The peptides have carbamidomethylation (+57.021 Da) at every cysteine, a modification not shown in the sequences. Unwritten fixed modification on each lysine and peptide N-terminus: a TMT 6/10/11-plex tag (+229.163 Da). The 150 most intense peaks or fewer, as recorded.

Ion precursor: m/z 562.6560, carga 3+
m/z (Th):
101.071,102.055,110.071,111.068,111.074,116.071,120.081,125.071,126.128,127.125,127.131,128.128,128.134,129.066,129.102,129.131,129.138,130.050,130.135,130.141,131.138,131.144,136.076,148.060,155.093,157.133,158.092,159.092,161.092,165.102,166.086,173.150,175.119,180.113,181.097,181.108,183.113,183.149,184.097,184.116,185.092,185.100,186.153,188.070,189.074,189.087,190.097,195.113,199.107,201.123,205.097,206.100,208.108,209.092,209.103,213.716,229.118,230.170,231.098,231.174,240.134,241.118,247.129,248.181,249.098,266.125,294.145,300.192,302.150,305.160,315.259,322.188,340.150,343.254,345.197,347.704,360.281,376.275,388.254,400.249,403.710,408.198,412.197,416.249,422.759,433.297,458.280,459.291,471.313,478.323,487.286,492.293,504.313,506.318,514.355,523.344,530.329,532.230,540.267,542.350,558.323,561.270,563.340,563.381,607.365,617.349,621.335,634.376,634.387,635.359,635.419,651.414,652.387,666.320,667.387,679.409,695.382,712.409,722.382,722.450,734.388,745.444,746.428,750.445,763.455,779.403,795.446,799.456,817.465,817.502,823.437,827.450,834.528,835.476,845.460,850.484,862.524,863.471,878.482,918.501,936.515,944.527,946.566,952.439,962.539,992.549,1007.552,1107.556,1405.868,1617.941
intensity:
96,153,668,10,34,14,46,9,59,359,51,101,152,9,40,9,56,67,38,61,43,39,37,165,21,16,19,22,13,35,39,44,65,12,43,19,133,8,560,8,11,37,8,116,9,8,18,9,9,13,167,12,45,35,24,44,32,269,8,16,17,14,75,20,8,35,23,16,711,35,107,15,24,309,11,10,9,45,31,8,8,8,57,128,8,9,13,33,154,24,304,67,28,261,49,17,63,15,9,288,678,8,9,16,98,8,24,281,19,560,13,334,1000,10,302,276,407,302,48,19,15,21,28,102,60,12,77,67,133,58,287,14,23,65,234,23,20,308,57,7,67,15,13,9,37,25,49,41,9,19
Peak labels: 175.119 [y1]; 322.188 [y2]; 492.293 [y4]; 621.335 [y5]; 722.382 [y6]; 823.437 [y7]; 936.515 [y8]; 1007.552 [y9]; 343.254 [b1]; 471.313 [b2]; 542.350 [b3]; 679.409 [b4]; 750.445 [b5]; 158.092 [y1-NH3]; 305.160 [y2-NH3]; 403.710 [y7-NH3++]; 918.501 [y8-H2O]; 946.566 [b7-H2O]; 617.349 [b10-H2O++]; 315.259 [a1]; 514.355 [a3]; 651.414 [a4]; 722.450 [a5]; 408.198 [internal-QAHA]; 101.071 [imm Q]; 102.055 [imm E]; 110.071 [imm H]; 120.081 [imm F]; 230.170 [cleaved tag]; 126.128 [tag reporter]; 127.125 [tag reporter]; 127.131 [tag reporter]; 128.128 [tag reporter]; 128.134 [tag reporter]; 129.131 [tag reporter]; 129.138 [tag reporter]; 130.135 [tag reporter]; 130.141 [tag reporter]; 131.138 [tag reporter]; 131.144 [tag reporter]; 111.074 [imm H iso1]; 231.174 [cleaved tag iso1]
Possible peptides:
1) LQAHALTTEGIFR (99%)
Modified residues: only the fixed ones | Theoretical neutral mass: 1684.9463 Da | Mass error: -0.1 ppm | Matched intensity: 34% | Backbone bonds with an ion: 11 of 12 | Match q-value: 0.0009 | Measured neutral mass: 1684.946 Da

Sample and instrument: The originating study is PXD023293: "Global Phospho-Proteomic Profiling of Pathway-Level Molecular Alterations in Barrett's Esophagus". Sample origin: Homo sapiens. Recorded for this sample: material: esophageal biopsy; multiplexed: Barrett's esophagus, paired adjacent normal and non-Barrett's control biopsies. Digestion: trypsin. Source instrument: Q Exactive HF-X. The peak lists were processed by MaxQuant, which moves fragments of known charge to their 1+ m/z.